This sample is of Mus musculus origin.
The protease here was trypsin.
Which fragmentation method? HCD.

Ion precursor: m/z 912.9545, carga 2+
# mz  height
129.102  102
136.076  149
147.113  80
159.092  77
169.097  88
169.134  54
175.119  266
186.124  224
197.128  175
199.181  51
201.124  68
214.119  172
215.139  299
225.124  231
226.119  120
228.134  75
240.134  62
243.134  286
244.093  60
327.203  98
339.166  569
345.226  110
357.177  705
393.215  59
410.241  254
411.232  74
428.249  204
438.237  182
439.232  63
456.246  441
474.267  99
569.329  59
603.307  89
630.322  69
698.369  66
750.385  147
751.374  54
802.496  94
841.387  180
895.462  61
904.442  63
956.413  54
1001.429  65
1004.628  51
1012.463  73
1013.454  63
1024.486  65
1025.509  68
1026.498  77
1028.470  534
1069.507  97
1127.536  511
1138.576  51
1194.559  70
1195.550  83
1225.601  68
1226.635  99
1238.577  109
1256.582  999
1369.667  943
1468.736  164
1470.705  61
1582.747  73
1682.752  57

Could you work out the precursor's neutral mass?
Using (m/z − 1.00728) × 2, the mass is 1823.894 Da.

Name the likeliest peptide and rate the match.
#1 ELNVIEVDYFEEAVR (very high, 99%)

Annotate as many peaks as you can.
175.12: y1+, 345.23: y3+, 474.27: y4+, 603.31: y5+, 750.39: y6+, 1028.47: y8+, 1127.54: y9+, 1256.58: y10+, 1369.67: y11+, 1468.74: y12+, 243.13: b2+, 357.18: b3+, 456.25: b4+, 569.33: b5+, 698.37: b6+, 1238.58: y10-H2O+, 225.12: b2-H2O+, 339.17: b3-H2O+, 438.24: b4-H2O+, 215.14: a2+, 428.25: a4+, 904.44: prec-NH3++, 186.12: int NV-CO, 214.12: int NV, 228.13: int LN, 327.20: int LNV, 136.08: imm. Y